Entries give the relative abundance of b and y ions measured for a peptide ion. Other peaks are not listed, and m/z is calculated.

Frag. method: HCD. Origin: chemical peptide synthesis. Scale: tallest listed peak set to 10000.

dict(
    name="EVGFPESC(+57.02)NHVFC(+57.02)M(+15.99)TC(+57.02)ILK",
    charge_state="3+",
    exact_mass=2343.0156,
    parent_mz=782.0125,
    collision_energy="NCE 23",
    data=[(147.113, 53, "y1"), (229.118, 552, "b2"), (286.140, 554, "b3"), (433.208, 631, "b4"), (781.395, 5640, "y6"), (799.851, 81, "y12++"), (843.367, 586, "y13++"), (907.888, 155, "y14++"), (956.415, 10000, "y15++"), (1029.949, 199, "y16++"), (1058.460, 2070, "y17++"), (1088.494, 64, "y8")]
)

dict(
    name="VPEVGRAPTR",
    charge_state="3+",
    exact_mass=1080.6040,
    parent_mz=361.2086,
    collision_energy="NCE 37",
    data=[(175.119, 5708, "y1"), (276.167, 227, "y2"), (300.682, 330, "y5++"), (326.171, 373, "b3"), (329.193, 1340, "y6++"), (373.219, 2225, "y3"), (378.727, 6924, "y7++"), (443.249, 10000, "y8++"), (444.257, 3003, "y4"), (491.775, 3948, "y9++"), (600.358, 480, "y5")]
)

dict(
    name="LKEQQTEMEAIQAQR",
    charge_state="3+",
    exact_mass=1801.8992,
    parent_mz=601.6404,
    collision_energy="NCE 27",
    data=[(175.119, 826, "y1"), (242.186, 703, "b2"), (251.640, 620, "y4++"), (303.178, 968, "y2"), (308.182, 1163, "y5++"), (343.701, 161, "y6++"), (364.701, 145, "b6++"), (371.229, 140, "b3"), (374.215, 3823, "y3"), (429.222, 778, "b7++"), (473.742, 554, "y8++"), (494.742, 372, "b8++"), (499.287, 376, "b4"), (502.273, 10000, "y4"), (559.263, 1229, "b9++"), (594.782, 1553, "b10++"), (615.357, 5347, "y5"), (627.346, 634, "b5"), (651.324, 157, "b11++"), (686.394, 5117, "y6"), (728.394, 534, "b6"), (815.437, 3340, "y7"), (845.415, 172, "y14++"), (857.436, 2522, "b7"), (946.477, 1895, "y8"), (988.477, 1239, "b8"), (1117.519, 1140, "b9"), (1188.557, 2856, "b10"), (1301.641, 530, "b11")]
)

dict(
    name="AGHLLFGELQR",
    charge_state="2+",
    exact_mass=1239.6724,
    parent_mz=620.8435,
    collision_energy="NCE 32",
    data=[(175.119, 877, "y1"), (266.125, 9009, "b3"), (303.178, 203, "y2"), (379.209, 3831, "b4"), (416.262, 759, "y3"), (492.293, 2139, "b5"), (545.304, 240, "y4"), (556.814, 2607, "y9++"), (585.325, 449, "y10++"), (602.326, 3325, "y5"), (639.361, 736, "b6"), (696.383, 123, "b7"), (749.394, 7319, "y6"), (825.425, 302, "b8"), (862.478, 10000, "y7"), (938.509, 138, "b9"), (975.562, 5679, "y8")]
)

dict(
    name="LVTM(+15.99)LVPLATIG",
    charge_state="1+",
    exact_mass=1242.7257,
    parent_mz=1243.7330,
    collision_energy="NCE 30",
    data=[(189.123, 578, "y2"), (213.160, 483, "b2"), (290.171, 184, "y3"), (314.207, 698, "b3"), (361.208, 583, "y4"), (461.243, 10000, "b4"), (571.345, 6812, "y6"), (574.327, 9512, "b5"), (670.413, 476, "y7"), (673.395, 3945, "b6"), (770.448, 527, "b7"), (883.532, 429, "b8"), (954.569, 479, "b9"), (1055.617, 237, "b10")]
)

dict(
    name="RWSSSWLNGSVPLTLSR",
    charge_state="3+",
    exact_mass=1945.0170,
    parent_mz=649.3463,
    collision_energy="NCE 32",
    data=[(175.119, 548, "y1"), (262.151, 164, "y2"), (343.713, 2327, "y6++"), (375.235, 163, "y3"), (395.685, 134, "b6++"), (452.227, 134, "b7++"), (476.283, 1282, "y4"), (517.252, 115, "b4"), (537.759, 587, "b9++"), (589.367, 844, "y5"), (604.284, 739, "b5"), (686.420, 10000, "y6"), (715.394, 146, "y13++"), (785.488, 605, "y7"), (790.363, 3020, "b6"), (872.520, 540, "y8"), (895.465, 164, "y16++"), (903.447, 1809, "b7"), (929.541, 859, "y9"), (1017.490, 204, "b8"), (1043.584, 1085, "y10"), (1161.544, 483, "b10"), (1260.612, 494, "b11")]
)

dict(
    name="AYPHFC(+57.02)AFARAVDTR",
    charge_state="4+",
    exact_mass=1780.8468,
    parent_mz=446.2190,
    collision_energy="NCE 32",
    data=[(175.119, 635, "y1"), (276.167, 10000, "y2"), (468.257, 81, "y8++"), (484.238, 3088, "y12+++"), (503.775, 202, "y9++"), (516.589, 1328, "y13+++"), (561.299, 311, "y5"), (583.790, 1218, "y10++"), (657.325, 4915, "y11++"), (696.338, 224, "b12++"), (725.854, 1388, "y12++")]
)